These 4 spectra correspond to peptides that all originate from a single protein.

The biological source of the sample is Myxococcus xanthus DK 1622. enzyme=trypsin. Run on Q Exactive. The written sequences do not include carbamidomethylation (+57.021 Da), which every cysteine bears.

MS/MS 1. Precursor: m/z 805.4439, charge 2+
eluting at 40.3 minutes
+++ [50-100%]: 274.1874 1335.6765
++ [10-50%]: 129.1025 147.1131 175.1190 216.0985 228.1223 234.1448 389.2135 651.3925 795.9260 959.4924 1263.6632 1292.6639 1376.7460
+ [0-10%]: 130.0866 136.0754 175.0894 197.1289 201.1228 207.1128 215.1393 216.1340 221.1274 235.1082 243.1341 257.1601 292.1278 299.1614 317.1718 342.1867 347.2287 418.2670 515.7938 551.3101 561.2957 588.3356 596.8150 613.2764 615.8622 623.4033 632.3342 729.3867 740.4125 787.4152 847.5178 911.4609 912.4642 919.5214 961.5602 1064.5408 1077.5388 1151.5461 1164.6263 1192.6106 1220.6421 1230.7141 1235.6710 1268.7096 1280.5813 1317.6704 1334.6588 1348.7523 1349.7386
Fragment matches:
y1: 147.1131
y2: 234.1448
y3: 347.2287
y4: 418.2670
y9: 959.4924
y12: 1268.7096
b3: 342.1867
b6: 651.3925
b8: 847.5178
b9: 961.5602
b10(2+): 561.2957
b11: 1192.6106
b11(2+): 596.8150
b12: 1263.6632
b12(2+): 632.3342
b13: 1376.7460
y1-H2O: 129.1025
y1-NH3: 130.0866
y2-H2O: 216.1340
a11: 1164.6263
a12: 1235.6710
a13: 1348.7523
internal PVNCAA: 613.2764
Putative IDs:
#1 ANRPLVPVNCAAISK - 99%

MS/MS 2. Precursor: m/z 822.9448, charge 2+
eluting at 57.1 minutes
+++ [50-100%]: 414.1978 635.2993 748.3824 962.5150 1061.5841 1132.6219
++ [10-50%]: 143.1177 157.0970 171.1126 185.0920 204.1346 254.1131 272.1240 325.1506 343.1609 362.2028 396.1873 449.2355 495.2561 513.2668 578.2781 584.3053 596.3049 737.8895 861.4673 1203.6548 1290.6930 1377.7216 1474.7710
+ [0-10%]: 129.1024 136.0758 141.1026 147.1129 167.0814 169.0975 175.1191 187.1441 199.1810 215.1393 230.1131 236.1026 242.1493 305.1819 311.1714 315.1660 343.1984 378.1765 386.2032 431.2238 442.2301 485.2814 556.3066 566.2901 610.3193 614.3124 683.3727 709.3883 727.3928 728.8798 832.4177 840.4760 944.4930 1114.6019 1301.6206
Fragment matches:
y1: 147.1129
y2: 204.1346
y3: 305.1819
y4: 362.2028
y5: 449.2355
y6: 578.2781
y7: 635.2993
y8: 748.3824
y9: 861.4673
y10: 962.5150
y11: 1061.5841
y12: 1132.6219
y13: 1203.6548
y14: 1290.6930
y15: 1377.7216
y16: 1474.7710
y16(2+): 737.8895
b2: 171.1126
b5: 442.2301
b6: 513.2668
b7: 584.3053
b8: 683.3727
y1-H2O: 129.1024
y5-H2O: 431.2238
y12-H2O: 1114.6019
y16-H2O(2+): 728.8798
b6-H2O: 495.2561
b7-H2O: 566.2901
a2: 143.1177
a7: 556.3066
internal AP-CO: 141.1026
internal PS-CO: 157.0970
internal PS-H2O: 167.0814
internal AP: 169.0975
internal PS: 185.0920
internal TI-CO: 187.1441
internal TI: 215.1393
internal SAA: 230.1131
internal AAV: 242.1493
internal PSS-H2O: 254.1131
internal PSS: 272.1240
internal APSS: 343.1609
internal AAVT: 343.1984
internal PSSAA: 414.1978
Putative IDs:
#1 VAPSSAAVTILGESGTGK - 99%

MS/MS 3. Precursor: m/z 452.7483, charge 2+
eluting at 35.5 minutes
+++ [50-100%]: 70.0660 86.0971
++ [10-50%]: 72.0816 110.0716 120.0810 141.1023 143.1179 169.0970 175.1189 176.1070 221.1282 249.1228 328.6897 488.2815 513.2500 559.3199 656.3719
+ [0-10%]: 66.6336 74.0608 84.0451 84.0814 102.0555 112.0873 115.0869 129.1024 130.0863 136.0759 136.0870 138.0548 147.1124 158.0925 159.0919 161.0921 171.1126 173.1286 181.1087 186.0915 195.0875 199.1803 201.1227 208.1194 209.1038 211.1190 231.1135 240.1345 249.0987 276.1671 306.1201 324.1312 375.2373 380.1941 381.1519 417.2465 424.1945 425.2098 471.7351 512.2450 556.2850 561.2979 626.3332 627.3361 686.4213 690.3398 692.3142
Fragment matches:
y1: 175.1189
y3: 417.2465
y4: 488.2815
y5: 559.3199
y6: 656.3719
y6(2+): 328.6897
b2: 249.1228
y1-NH3: 158.0925
b2-H2O: 231.1135
a2: 221.1282
internal PA-CO: 141.1023
internal PA: 169.0970
internal PAA: 240.1345
imm. P: 70.0660
imm. T: 74.0608
imm. E-H2O: 84.0451
imm. L/I: 86.0971
imm. E: 102.0555
imm. R-NH3: 112.0873
imm. F: 120.0810
Putative IDs:
#1 FTPAALER - 99%

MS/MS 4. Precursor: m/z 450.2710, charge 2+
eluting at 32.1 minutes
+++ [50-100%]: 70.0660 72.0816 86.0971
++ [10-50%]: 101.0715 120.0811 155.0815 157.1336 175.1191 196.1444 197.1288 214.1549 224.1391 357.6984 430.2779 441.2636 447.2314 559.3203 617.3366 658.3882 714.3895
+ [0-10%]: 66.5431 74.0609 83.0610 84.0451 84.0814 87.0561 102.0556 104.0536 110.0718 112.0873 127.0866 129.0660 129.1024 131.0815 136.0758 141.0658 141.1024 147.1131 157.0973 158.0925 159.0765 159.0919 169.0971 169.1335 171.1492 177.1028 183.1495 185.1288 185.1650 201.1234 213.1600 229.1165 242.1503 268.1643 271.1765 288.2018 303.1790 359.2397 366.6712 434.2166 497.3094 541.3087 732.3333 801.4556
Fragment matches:
y1: 175.1191
y2: 288.2018
y3: 359.2397
y4: 430.2779
y5: 559.3203
y6: 658.3882
b2: 242.1503
y1-NH3: 158.0925
y2-NH3: 271.1765
b2-H2O: 224.1391
a1: 101.0715
a2: 214.1549
prec-H2O(2+): 441.2636
internal AL-CO: 157.1336
internal AL: 185.1288
internal IV-CO: 185.1650
internal VE-CO: 201.1234
internal IV: 213.1600
internal VE: 229.1165
imm. V: 72.0816
imm. E-H2O: 84.0451
imm. L/I: 86.0971
imm. E: 102.0556
imm. R-NH3: 112.0873
Putative IDs:
#1 QIVEAALR - 99%

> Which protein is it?
Sigma-54 dependent transcriptional regulator, Fis family (MXAN_2501, Q1D9F3).

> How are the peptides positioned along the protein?
VAPSSAAVTILGESGTGK (248-265), ANRPLVPVNCAAISK (279-293), FTPAALER (429-436), QIVEAALR (503-510).

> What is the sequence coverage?
Residues covered: 49; residues in the protein: 546; coverage: 9%.